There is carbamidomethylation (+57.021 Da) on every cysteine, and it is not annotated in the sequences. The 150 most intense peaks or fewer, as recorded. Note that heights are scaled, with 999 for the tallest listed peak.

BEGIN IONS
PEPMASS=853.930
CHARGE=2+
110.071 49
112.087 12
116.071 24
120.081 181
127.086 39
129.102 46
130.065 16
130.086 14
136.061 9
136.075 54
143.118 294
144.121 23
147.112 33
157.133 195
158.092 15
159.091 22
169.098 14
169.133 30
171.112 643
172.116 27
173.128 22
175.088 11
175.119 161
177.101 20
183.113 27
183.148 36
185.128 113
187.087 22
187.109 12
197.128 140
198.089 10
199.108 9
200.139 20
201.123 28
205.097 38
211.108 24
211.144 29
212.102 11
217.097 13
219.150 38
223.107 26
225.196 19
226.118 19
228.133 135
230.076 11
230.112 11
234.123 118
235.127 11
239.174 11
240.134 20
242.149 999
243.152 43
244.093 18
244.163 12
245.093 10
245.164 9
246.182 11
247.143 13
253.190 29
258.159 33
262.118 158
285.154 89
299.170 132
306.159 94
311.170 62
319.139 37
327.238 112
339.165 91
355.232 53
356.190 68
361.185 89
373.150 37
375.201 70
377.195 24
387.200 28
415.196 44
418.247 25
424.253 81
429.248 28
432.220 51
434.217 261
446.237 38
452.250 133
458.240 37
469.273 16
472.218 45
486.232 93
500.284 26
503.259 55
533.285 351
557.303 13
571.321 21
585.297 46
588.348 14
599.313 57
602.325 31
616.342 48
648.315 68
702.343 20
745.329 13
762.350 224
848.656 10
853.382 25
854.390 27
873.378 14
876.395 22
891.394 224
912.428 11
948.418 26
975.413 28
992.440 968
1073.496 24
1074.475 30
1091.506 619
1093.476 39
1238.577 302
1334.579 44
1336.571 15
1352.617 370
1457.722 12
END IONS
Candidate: unidentified
Neutral mass: 1705.845 Da

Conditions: Taxon: Saccharomycopsis capsularis. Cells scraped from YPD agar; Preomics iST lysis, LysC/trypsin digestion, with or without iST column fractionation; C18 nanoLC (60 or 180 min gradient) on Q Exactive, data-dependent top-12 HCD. Sample conditions: strain: CBS5638; material: cells; time: 3 days (vegetative growth); medium: YPD agar. Peptides were generated by digestion with trypsin. Instrument of acquisition: Q Exactive. Multiply charged fragments may be listed at their singly charged m/z, since the data were charge-deconvoluted.